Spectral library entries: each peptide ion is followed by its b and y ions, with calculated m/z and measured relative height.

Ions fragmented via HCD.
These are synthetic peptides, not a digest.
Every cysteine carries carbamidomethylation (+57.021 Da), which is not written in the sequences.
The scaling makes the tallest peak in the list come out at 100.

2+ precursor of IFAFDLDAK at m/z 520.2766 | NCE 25
218.150,5 y_2+
261.160,35 b_2+
332.197,8 b_3+
446.261,3 y_4+
463.735,5 y_8++
561.288,6 y_5+
708.356,20 y_6+
779.393,100 y_7+
926.462,28 y_8+

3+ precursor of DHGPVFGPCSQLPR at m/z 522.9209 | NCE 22
175.119,1 y_1+
253.093,3 b_2+
257.161,1 y_4++
272.172,24 y_2+
300.677,5 y_5++
310.115,2 b_3+
327.156,4 b_6++
355.666,12 b_7++
385.256,17 y_3+
404.193,7 b_8++
429.219,100 y_7++
457.729,56 y_8++
484.208,14 b_9++
506.236,28 b_5+
513.314,15 y_4+
527.724,5 b_10++
531.263,18 y_9++
591.753,8 b_11++
600.346,40 y_5+
648.296,10 b_12++
653.304,33 b_6+
657.835,2 y_12++
710.326,53 b_7+
760.377,14 y_6+
857.430,13 y_7+
914.451,7 y_8+
967.409,4 b_9+
1182.500,1 b_11+

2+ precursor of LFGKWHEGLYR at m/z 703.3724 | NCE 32
175.119,15 y_1+
261.160,12 b_2+
318.181,6 b_3+
338.182,7 y_2+
387.698,6 y_6++
446.276,8 b_4+
480.738,9 y_7++
508.288,30 y_4+
544.785,10 y_8++
573.296,60 y_9++
632.355,17 b_5+
637.330,35 y_5+
646.830,45 y_10++
769.414,5 b_6+
774.389,86 y_6+
898.457,2 b_7+
960.469,100 y_7+
1088.564,3 y_8+
1145.585,37 y_9+
1292.653,3 y_10+

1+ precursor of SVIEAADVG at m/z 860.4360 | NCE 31
175.108,13 y_2+
187.108,78 b_2+
300.192,81 b_3+
429.234,100 b_4+
500.271,62 b_5+
571.309,44 b_6+
686.336,61 b_7+
785.404,11 b_8+

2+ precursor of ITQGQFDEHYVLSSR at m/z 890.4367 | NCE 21
175.119,26 y_1+
349.183,79 y_3+
462.267,74 y_4+
528.278,16 b_5+
561.336,37 y_5+
724.399,35 y_6+
783.371,100 y_13++
790.373,28 b_7+
833.895,74 y_14++
861.458,40 y_7+
990.500,33 y_8+
1056.474,16 b_9+
1105.527,30 y_9+
1252.596,51 y_10+
1318.606,63 b_11+
1431.690,33 b_12+
1437.676,47 y_12+

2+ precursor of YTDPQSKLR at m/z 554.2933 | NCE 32
175.119,6 y_1+
265.118,11 b_2+
288.203,4 y_2+
364.724,85 y_6++
380.145,10 b_3+
416.298,3 y_3+
422.238,24 y_7++
472.762,14 y_8++
503.330,10 y_4+
631.389,12 y_5+
728.441,100 y_6+
843.468,42 y_7+
944.516,17 y_8+

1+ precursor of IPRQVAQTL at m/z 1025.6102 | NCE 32
367.245,24 b_3+
495.304,7 b_4+
594.372,6 b_5+
665.409,9 b_6+
793.468,8 b_7+
815.473,25 y_7+
894.516,11 b_8+
912.526,100 y_8+

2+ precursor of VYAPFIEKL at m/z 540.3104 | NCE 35
132.102,3 y_1+
260.197,24 y_2+
263.139,100 b_2+
325.200,1 y_5++
334.176,11 b_3+
373.726,42 y_6++
389.239,21 y_3+
409.245,4 y_7++
502.324,20 y_4+
649.392,16 y_5+
746.445,55 y_6+
817.482,45 y_7+
980.545,10 y_8+

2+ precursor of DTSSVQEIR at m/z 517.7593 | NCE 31
175.119,18 y_1+
217.082,40 b_2+
273.156,1 y_4++
288.203,20 y_2+
304.114,2 b_3+
322.690,8 y_5++
366.206,1 y_6++
391.146,3 b_4+
409.722,5 y_7++
417.246,24 y_3+
490.214,2 b_5+
545.304,83 y_4+
644.373,41 y_5+
731.405,55 y_6+
818.437,100 y_7+

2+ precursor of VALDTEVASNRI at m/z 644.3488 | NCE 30
132.102,8 y_1+
171.113,80 b_2+
284.197,14 b_3+
288.203,5 y_2+
399.224,24 b_4+
402.246,11 y_3+
445.241,4 y_8++
489.278,47 y_4+
500.271,7 b_5+
560.315,100 y_5+
578.801,6 b_11++
629.314,17 b_6+
659.383,89 y_6+
788.426,62 y_7+
889.474,77 y_8+
1004.501,98 y_9+
1117.585,52 y_10+
1188.622,15 y_11+

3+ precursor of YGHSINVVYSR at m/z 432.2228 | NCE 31
175.119,15 y_1+
213.111,1 y_3++
262.151,12 y_2+
336.659,5 b_6++
358.151,5 b_3+
425.214,100 y_3+
445.183,5 b_4+
524.283,48 y_4+
558.267,6 b_5+
623.351,7 y_5+
672.310,27 b_6+
737.394,2 y_6+
771.378,22 b_7+

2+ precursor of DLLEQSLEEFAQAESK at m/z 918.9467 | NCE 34
147.113,7 y_1+
229.118,100 b_2+
234.145,33 y_2+
342.202,46 b_3+
363.187,15 y_3+
434.225,38 y_4+
471.245,18 b_4+
562.283,21 y_5+
599.304,4 b_5+
633.320,27 y_6+
686.336,6 b_6+
780.389,21 y_7+
799.420,1 b_7+
909.431,19 y_8+
928.462,1 b_8+
1038.474,23 y_9+
1151.558,12 y_10+
1238.590,16 y_11+